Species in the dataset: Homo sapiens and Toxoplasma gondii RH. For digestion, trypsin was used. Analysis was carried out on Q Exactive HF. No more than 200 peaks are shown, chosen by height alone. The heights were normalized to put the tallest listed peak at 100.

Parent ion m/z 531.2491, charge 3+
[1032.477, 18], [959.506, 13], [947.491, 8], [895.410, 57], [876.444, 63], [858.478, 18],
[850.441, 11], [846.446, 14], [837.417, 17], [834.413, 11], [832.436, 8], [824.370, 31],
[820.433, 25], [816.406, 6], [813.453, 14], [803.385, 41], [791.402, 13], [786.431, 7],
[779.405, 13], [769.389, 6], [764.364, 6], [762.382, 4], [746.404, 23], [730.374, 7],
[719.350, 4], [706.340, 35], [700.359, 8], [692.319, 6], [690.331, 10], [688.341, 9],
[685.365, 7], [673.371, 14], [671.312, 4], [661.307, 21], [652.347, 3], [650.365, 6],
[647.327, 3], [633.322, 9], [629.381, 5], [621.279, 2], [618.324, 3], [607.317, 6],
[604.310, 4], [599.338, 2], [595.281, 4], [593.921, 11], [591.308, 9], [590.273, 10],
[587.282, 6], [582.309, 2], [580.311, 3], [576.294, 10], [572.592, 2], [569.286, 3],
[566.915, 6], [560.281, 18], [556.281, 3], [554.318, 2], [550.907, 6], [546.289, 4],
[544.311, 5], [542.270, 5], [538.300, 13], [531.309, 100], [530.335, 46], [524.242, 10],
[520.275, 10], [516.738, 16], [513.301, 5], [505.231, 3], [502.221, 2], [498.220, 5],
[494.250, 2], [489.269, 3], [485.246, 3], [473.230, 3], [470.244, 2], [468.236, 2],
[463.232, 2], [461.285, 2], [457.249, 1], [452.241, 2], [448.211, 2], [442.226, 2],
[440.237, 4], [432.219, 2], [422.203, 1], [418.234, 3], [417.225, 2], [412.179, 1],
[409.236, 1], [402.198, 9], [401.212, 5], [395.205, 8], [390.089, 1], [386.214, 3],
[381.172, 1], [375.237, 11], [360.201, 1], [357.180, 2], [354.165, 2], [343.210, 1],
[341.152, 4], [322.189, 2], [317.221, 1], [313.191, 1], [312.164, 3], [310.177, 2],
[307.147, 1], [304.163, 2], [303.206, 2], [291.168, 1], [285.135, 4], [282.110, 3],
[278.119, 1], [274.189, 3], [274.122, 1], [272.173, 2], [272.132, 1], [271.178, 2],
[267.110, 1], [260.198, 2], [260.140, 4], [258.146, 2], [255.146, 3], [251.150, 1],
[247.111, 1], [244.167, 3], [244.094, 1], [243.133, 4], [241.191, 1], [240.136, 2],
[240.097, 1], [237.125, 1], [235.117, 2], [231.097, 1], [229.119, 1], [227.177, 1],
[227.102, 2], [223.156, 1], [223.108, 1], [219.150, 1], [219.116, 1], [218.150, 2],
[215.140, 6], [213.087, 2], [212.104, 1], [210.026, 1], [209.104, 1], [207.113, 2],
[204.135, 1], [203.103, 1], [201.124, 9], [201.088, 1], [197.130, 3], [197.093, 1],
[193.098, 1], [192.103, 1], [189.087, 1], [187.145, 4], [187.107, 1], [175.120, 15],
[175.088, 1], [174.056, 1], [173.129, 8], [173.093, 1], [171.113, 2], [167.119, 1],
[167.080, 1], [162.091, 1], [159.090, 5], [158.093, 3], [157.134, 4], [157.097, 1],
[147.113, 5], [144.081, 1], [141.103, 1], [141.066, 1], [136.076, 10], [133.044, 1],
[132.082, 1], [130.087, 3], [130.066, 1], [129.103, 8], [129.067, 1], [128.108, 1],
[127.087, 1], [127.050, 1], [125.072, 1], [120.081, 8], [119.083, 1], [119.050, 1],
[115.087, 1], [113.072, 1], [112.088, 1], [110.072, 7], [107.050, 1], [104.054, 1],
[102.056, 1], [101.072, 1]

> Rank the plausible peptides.
DPSLFHAYHEGYR (prob. 99%)

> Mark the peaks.
y7 = 895.410; y6 = 824.370; y5 = 661.307; y8 = 1032.477; y8(2+) = 516.738; y1 = 175.120; immonium Y = 136.076; y11(2+) = 690.331; y9(2+) = 590.273; immonium F = 120.081; y3 = 395.205; immonium H = 110.072; b3-H2O = 282.110; y1-NH3 = 158.093; y7(2+) = 448.211; int. PSLFH = 582.309; b2 = 213.087; immonium E = 102.056; immonium R-NH3 = 112.088

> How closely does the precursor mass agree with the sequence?
That is an error of +2.5 ppm, since the calculated m/z is 531.2478.

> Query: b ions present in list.
b2.